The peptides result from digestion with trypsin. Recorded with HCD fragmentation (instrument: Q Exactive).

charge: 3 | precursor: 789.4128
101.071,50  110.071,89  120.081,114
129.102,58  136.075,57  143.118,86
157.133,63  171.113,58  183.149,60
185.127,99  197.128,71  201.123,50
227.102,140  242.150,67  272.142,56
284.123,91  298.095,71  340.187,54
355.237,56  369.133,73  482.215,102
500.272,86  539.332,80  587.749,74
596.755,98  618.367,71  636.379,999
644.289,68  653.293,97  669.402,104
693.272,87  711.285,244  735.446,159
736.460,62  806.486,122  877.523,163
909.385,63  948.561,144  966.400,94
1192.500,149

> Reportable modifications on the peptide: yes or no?
Yes, namely carbamidomethylation on C2 and a heavy SILAC label on K24.

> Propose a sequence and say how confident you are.
HC(+57.02)APSGTPTGPEILAAAVPPSSLK(+8.01) 99%

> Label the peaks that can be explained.
355.237,y3
539.332,y5
636.379,y6
735.446,y7
806.486,y8
877.523,y9
948.561,y10
298.095,b2
369.133,b3
711.285,b7
909.385,b9
966.400,b10
1192.500,b12
596.755,b12^2
653.293,b13^2
618.367,y6-H2O
693.272,b7-H2O
587.749,b12-H2O^2
644.289,b13-H2O^2
143.118,internal-AV-CO
157.133,internal-LA-CO
171.113,internal-AV
185.127,internal-LA
197.128,internal-VP
201.123,internal-SL
227.102,internal-PE
242.150,internal-AAV
284.123,internal-GPE
340.187,internal-PEI
110.071,immonium H

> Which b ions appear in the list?
b2, b3, b7, b9, b10, b12 and b13.

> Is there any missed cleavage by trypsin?
No missed sites.

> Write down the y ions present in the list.
y3, y5, y6, y7, y8, y9 and y10.